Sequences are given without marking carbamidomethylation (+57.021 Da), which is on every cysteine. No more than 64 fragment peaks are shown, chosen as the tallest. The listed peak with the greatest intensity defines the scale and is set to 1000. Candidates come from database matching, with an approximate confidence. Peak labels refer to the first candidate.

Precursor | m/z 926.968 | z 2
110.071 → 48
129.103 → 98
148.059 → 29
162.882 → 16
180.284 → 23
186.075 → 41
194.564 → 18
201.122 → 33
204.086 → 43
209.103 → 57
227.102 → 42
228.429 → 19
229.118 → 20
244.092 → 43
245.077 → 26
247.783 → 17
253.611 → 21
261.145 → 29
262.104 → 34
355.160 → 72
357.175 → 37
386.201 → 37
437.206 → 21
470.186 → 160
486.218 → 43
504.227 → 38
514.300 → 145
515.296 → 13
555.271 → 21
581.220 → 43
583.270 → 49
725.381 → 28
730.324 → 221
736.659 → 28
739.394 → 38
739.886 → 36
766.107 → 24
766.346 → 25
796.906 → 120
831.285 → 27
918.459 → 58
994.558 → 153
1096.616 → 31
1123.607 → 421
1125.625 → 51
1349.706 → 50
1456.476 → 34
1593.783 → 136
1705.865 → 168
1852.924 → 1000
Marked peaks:
148.059: y1
261.145: y2
355.160: internal PEQ
357.175: internal QDL
386.201: b4
470.186: internal PEQD
486.218: y4-18
504.227: y4
514.300: b5
515.296: b5 isotope
583.270: internal PEQDL
725.381: b7
730.324: y6
739.394: b14^2
739.886: b14^2 isotope
796.906: b15^2
918.459: precursor-17^2
994.558: b10
1123.607: b11
1349.706: b13
1705.865: b16
1852.924: precursor
Best match: KAGEKPNGLVEPEQDLE - confident
Modifications: none
Matched intensity: 74%
Bonds covered: 9 of 16
From protein: Secretogranin-2 (Scg2, Q03517)
Location: 372-388

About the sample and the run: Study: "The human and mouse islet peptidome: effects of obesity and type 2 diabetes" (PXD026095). Species listed for the study: Homo sapiens and Mus musculus. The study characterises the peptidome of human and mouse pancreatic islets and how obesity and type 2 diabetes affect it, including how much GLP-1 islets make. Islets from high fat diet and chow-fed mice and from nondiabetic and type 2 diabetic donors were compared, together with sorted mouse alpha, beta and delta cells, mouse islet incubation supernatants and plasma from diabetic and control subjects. No protease was used to prepare these peptides. Instrument | Q Exactive.